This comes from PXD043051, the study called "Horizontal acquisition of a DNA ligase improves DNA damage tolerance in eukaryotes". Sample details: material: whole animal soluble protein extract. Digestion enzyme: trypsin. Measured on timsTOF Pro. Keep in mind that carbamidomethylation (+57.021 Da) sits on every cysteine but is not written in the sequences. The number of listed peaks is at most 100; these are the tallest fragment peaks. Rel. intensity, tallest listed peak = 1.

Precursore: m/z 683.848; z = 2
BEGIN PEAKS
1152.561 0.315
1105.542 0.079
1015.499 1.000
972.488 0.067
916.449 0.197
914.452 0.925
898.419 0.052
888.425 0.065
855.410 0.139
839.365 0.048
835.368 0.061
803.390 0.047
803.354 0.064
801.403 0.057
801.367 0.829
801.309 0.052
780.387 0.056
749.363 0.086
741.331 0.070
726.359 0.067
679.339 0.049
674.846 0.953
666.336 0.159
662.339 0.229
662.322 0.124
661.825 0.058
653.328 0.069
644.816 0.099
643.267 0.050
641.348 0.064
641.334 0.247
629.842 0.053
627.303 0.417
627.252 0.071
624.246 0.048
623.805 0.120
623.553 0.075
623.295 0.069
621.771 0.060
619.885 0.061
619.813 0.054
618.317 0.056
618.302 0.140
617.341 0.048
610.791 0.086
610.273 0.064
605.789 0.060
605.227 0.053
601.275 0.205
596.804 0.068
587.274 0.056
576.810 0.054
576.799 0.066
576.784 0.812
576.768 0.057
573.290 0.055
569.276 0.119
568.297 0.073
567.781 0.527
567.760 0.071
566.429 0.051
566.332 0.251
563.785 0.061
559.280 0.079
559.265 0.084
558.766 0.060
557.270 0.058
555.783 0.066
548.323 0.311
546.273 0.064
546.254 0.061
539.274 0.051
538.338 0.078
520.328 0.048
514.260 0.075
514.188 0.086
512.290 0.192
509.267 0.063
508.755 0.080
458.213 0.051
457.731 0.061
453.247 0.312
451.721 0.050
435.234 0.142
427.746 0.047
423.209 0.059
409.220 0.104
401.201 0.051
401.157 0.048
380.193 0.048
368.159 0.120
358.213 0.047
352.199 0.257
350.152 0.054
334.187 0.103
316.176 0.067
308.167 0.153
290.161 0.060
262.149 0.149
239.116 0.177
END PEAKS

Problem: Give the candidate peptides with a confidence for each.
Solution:
1. LTHTLCEHLSR, almost certain, 99%

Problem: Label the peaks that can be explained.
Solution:
- y8, 1015.499
- parent-18^2, 674.846
- y7, 914.452
- y6, 801.367
- y9^2, 576.784
- y9-18^2, 567.781
- y10^2, 627.303
- y9, 1152.561
- b4, 453.247
- b5-18, 548.323
- b3, 352.199
- b5, 566.332
- y5, 641.334
- y4, 512.290
- int. TH, 239.116
- y2, 262.149
- b4-18, 435.234
- y10-18^2, 618.302
- b7, 855.410
- b3-18, 334.187
- b9, 1105.542
- a5, 538.338
- b10^2, 596.804
- b6, 726.359
- y7^2, 457.731
- int. EHL, 380.193
- y3-17, 358.213

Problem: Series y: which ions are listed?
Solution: y2, y4, y5, y6, y7, y8, y9 and y10.